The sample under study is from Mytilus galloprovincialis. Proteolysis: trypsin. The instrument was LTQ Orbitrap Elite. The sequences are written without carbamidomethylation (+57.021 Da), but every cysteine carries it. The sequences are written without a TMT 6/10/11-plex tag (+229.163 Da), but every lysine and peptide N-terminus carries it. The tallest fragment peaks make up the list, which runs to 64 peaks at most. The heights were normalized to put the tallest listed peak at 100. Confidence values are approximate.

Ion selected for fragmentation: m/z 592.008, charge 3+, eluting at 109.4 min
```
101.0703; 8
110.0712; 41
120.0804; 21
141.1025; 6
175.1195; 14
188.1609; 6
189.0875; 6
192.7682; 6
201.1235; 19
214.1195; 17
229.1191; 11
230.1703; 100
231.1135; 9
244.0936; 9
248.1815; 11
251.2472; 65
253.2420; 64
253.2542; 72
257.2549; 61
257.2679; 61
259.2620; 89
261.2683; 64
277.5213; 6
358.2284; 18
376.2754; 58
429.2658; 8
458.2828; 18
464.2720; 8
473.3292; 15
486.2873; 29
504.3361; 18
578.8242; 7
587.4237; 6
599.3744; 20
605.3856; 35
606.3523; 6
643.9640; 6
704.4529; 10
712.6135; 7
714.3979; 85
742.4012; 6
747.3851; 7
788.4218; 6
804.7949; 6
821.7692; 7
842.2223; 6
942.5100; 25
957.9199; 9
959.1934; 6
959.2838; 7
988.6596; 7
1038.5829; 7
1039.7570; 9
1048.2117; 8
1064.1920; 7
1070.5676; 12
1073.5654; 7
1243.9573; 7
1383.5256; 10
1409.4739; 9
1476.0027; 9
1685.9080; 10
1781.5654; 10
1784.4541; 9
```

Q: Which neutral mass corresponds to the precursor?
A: That works out to 1773.002 Da: (m/z − 1.00728) × 3.

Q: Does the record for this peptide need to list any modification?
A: No, none to report.

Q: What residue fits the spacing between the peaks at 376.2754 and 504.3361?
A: That is a gap of 128.0607, so it matches glutamine (Q) (residue mass 128.0586).

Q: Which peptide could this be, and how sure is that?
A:
  QAGIDIDQVTQK - 0.99

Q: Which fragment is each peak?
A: {"101.07": "imm(Q)", "230.17": "tag ion", "358.23": "b1", "376.28": "y1", "429.27": "b2", "486.29": "b3", "504.34": "y2", "599.37": "b4", "605.39": "y3", "704.45": "y4", "714.40": "b5", "942.51": "b7", "1070.57": "b8"}

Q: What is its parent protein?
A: Sulfite oxidase (MGAL_10B073929, A0A8B6CNQ4), residues 342 to 353.

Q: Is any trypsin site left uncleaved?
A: No missed cleavages.

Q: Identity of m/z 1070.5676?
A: The peak at m/z 1070.5676 comes from b8, that is, the first 8 residues (QAGIDIDQ), charge 1+.